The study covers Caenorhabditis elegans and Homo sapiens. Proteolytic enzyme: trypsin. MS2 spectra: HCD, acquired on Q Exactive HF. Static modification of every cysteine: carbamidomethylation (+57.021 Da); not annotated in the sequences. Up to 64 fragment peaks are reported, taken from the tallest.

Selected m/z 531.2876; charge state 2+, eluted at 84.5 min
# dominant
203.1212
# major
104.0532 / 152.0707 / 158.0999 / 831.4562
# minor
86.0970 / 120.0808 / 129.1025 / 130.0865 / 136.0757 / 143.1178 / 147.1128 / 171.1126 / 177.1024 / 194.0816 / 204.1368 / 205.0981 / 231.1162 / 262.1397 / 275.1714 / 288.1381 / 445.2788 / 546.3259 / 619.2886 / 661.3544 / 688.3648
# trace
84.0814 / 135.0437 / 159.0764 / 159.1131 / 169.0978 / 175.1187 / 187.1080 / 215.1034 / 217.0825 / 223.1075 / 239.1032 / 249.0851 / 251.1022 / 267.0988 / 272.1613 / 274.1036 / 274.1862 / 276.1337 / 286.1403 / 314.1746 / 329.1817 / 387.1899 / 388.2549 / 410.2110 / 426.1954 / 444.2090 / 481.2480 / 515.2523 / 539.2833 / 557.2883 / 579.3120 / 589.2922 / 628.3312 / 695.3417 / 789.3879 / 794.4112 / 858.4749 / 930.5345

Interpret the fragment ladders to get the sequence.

Precursor neutral mass is 1060.561 Da (m/z 531.2876, charge state 2+).

y ladder, starting at 19.018 for water plus a proton, read from the C-terminus:
y1 147.1128: +128.0950 = K
y2 204.1368: +57.0240 = G
y3 275.1714: +71.0346 = A
y4 388.2549: +113.0835 = L/I
y5 445.2788: +57.0239 = G
y6 546.3259: +101.0471 = T
y7 661.3544: +115.0285 = D
y9 831.4562: +170.1018 = a gap that fits A + V, or G + L/I (order open)
y10 930.5345: +99.0783 = V
Mass difference, last y ion to MH+: 131.03 = M

b ladder as read from the N-terminus, with a proton (1.007) as the base:
b2 231.1162: +230.1089 = a gap that fits E + T, or M + V (order open)
b3 288.1381: +57.0219 = G

The complement of y 661.3544 lies 113.08 from b 288.1381: L/I

The peptide matched here is MVGLDTGLAGK; its mass is calculated as 1060.559 Da. These steps cannot tell L from I.

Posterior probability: 99%
Annotation:
imm. K-NH3: 84.0814
imm. L/I: 86.0970
imm. M: 104.0532
y1-H2O: 129.1025
y1-NH3: 130.0865
internal-GL-CO: 143.1178
y1: 147.1128
internal-TG: 159.0764
internal-GL: 171.1126
y2-NH3: 187.1080
a2: 203.1212
y2: 204.1368
internal-DT: 217.0825
b2: 231.1162
internal-TGL: 272.1613
internal-DTG: 274.1036
y3: 275.1714
internal-GLD: 286.1403
b3: 288.1381
internal-GLDT: 387.1899
y4: 388.2549
y5: 445.2788
y6: 546.3259
y7: 661.3544
y9: 831.4562
y10: 930.5345